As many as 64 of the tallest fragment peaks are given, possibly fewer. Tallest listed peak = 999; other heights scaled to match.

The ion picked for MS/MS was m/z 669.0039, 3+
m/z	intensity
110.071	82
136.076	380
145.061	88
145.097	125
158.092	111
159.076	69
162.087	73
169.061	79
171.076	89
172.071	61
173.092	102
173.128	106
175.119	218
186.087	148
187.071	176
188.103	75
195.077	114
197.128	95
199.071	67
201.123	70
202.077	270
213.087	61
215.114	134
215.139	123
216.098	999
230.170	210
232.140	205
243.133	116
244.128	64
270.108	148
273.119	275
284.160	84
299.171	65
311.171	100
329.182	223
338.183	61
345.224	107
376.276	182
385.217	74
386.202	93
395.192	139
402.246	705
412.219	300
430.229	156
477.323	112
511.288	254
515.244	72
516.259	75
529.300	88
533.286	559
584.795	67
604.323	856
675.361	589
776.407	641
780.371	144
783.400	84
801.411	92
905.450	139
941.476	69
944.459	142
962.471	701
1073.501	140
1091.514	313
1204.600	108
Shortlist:
* TNLTVSGQLEGETAAMGLGR (very strong)
Molecular formula: C82H141N25O31S | Calculated monoisotopic mass: 2003.9946 Da | Precursor error: -2.4 ppm | Intensity explained: 81% | Bond coverage: 16 of 19 | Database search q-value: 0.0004
Ions assigned:
110.071	82	?
136.076	380	?
145.061	88	int. SG
145.097	125	int. TA-CO
158.092	111	y1-NH3
159.076	69	int. EG-CO
162.087	73	?
169.061	79	int. EG-H2O
171.076	89	?
172.071	61	?
173.092	102	int. TA
173.128	106	int. TV-CO
175.119	218	y1
186.087	148	int. GQ
187.071	176	int. EG
188.103	75	a2
195.077	114	?
197.128	95	int. LT-H2O
199.071	67	b2-NH3
201.123	70	int. TV
202.077	270	?
213.087	61	?
215.114	134	y2-NH3
215.139	123	int. LT
216.098	999	b2
230.170	210	?
232.140	205	y2
243.133	116	int. LE
244.128	64	int. VSG
270.108	148	?
273.119	275	int. SGQ
284.160	84	?
299.171	65	int. GQL
311.171	100	b3-H2O
329.182	223	b3
338.183	61	y7++
345.224	107	y3
376.276	182	?
385.217	74	y4-NH3
386.202	93	int. SGQL
395.192	139	?
402.246	705	y4
412.219	300	b4-H2O
430.229	156	b4
477.323	112	?
511.288	254	b5-H2O
515.244	72	?
516.259	75	y5-NH3
529.300	88	b5
533.286	559	y5
584.795	67	?
604.323	856	y6
675.361	589	y7
776.407	641	y8
780.371	144	?
783.400	84	b8-H2O
801.411	92	b8
905.450	139	y9
941.476	69	?
944.459	142	y10-H2O
962.471	701	y10
1073.501	140	y11-H2O
1091.514	313	y11
1204.600	108	y12

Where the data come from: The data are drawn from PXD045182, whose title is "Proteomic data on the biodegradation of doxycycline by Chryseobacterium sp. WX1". Derived from Chryseobacterium sp. P567. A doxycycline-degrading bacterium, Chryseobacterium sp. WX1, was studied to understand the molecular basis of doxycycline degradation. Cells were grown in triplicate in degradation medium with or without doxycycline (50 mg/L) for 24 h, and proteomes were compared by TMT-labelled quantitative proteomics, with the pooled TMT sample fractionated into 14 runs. The sample: strain: WX1; material: cells; time: 24 h; medium: doxycycline degradation medium. Proteins were subjected to digestion with trypsin. Acquisition: HCD on Orbitrap Exploris 480.